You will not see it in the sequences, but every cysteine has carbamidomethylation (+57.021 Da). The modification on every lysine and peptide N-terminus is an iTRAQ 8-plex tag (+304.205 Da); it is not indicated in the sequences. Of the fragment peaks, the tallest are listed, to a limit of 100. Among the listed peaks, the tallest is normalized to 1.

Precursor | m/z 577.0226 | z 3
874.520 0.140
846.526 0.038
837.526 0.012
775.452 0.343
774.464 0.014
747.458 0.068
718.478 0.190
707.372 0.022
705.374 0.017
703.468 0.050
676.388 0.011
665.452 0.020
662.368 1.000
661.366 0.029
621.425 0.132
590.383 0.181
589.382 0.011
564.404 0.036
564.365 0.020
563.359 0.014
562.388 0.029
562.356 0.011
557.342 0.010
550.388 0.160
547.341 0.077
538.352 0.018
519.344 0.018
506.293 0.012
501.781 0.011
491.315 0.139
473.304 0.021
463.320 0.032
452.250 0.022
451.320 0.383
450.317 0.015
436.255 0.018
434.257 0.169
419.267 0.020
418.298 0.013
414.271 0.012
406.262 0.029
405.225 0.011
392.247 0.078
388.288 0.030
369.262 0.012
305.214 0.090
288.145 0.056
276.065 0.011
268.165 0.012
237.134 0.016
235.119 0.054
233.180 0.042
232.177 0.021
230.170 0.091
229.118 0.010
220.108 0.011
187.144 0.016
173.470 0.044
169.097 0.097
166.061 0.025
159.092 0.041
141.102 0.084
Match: ELDIVHPAVK [0.99]
Elemental formula: C65[13C]14H133N19[15N]2O21; Monoisotopic mass: 1728.0395 Da; Backbone bonds with an ion: 9 of 9; From protein: T-complex protein 1 subunit theta (CCT8, P47079); Protein's organism: Saccharomyces cerevisiae
Peak identities: y1 +K = 451.320, y2 +V = 550.388, y3 +A = 621.425, y4 +P = 718.478, b1 +E = 434.257, b2 +L = 547.341, b3 +D = 662.368, b4 +I = 775.452, b5 +V = 874.520, b6^2+ +H = 506.293, a1 = 406.262, a2 = 519.344, a4 = 747.458, a5 = 846.526, internal PA-CO = 141.102, internal PA = 169.097, internal LD = 229.118, internal HP = 235.119, internal VH = 237.134, internal PAV = 268.165, internal VHPA = 405.225, whole tag = 305.214

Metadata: Species: Saccharomyces cerevisiae. Protein cleavage by trypsin. Fragmentation method: HCD.